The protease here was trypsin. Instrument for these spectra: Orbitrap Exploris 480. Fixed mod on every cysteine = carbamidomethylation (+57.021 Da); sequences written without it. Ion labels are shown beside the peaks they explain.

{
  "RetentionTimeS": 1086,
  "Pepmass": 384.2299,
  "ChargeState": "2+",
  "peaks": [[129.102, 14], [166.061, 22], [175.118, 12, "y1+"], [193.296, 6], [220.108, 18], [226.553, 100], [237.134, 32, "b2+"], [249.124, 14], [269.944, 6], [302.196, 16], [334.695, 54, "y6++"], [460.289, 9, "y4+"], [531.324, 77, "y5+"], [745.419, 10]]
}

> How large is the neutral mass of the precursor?
Taking the proton mass 1.00728 off the m/z and then multiplying by 2 gives 766.445 Da.

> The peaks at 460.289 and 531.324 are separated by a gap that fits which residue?
Difference 71.035, in line with alanine (A) (residue mass 71.037).

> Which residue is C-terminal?
Arginine (R)

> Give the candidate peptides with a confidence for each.
VHAALTR
Match probability: 99%

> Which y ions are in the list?
y1, y4, y5 and y6.

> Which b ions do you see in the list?
b2.

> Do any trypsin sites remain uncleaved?
No.

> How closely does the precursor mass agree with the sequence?
Calc. m/z 384.2298, error +0.4 ppm.